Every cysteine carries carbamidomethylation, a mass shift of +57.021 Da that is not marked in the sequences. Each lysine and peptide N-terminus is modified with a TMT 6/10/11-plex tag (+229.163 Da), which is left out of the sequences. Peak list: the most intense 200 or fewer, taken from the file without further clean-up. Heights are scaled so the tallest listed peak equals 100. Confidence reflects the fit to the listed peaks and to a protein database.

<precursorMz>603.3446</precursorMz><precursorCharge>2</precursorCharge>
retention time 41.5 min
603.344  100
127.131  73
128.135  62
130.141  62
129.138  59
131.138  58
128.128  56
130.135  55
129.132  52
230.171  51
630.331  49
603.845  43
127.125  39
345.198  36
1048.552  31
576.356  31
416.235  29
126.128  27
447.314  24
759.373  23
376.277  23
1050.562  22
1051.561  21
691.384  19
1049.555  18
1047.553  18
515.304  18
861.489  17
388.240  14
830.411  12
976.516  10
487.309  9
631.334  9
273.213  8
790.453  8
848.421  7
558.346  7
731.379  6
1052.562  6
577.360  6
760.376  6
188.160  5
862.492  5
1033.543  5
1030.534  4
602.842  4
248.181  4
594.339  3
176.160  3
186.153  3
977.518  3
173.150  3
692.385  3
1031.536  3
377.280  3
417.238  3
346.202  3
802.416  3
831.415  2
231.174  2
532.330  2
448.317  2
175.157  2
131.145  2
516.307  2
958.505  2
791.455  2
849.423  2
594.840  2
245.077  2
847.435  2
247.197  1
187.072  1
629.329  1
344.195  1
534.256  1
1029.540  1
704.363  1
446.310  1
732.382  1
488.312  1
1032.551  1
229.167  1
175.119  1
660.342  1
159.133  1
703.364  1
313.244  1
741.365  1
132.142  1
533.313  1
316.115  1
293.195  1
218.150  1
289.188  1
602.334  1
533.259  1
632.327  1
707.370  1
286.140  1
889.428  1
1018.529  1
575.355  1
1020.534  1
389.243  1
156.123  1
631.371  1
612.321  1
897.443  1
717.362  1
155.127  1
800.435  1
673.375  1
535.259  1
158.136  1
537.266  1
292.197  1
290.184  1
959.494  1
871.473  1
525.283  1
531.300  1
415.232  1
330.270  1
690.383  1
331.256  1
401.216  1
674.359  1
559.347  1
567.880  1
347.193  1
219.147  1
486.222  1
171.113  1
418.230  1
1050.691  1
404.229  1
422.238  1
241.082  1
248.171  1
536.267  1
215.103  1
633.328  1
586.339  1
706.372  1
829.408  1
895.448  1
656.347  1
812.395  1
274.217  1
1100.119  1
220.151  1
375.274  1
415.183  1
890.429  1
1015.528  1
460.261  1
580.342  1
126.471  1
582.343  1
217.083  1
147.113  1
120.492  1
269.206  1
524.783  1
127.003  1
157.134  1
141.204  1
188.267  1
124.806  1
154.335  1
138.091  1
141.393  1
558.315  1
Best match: DAVDEAK, 0.99
Mods: only the fixed ones; Calculated mass: 1204.6705 Da; Error: +3.4 ppm; Intensity explained: 82%; Source protein: Neuromodulin (Gap43, P06837); Position in protein: 200-206; Neutral mass: 1204.675 Da
Fragment assignments:
reporter	126.128
reporter	127.125
reporter	127.131
reporter	128.128
reporter	128.135
reporter	129.132
reporter	129.138
reporter	130.135
reporter	130.141
reporter	131.138
reporter	131.145
reporter 13C	132.142
internal AV	171.113
internal VD	215.103
internal DE-CO	217.083
whole tag	230.171
whole tag 13C	231.174
internal DE	245.077
internal AVD	286.140
internal DEA	316.115
b1	345.198
b1 13C	346.202
y1	376.277
y1 13C	377.280
a2	388.240
a2 13C	389.243
internal AVDE	415.183
b2	416.235
b2 13C	417.238
y2	447.314
y2 13C	448.317
a3	487.309
a3 13C	488.312
b3	515.304
b3 13C	516.307
y3-H2O	558.346
y3-H2O 13C	559.347
y3	576.356
y3 13C	577.360
precursor-H2O 2+	594.339
precursor-H2O 2+ 13C	594.840
a4	602.334
precursor 2+	603.344
precursor 2+ 13C	603.845
b4-H2O	612.321
b4	630.331
b4 13C	631.334
y4-H2O	673.375
y4-NH3	674.359
y4	691.384
y4 13C	692.385
a5	731.379
a5 13C	732.382
b5-H2O	741.365
b5	759.373
b5 13C	760.376
y5	790.453
y5 13C	791.455
a6	802.416
b6-H2O	812.395
b6	830.411
b6 13C	831.415
y6	861.489
y6 13C	862.492

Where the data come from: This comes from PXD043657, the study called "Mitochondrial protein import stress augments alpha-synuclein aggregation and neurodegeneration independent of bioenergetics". The sample was prepared from Mus musculus. The sample: material: spinal cord, Triton X-100 insoluble fraction; extract: 0.5% Triton X-100 insoluble fraction. Cleavage enzyme: trypsin. Instrument for these spectra: Orbitrap Fusion Lumos.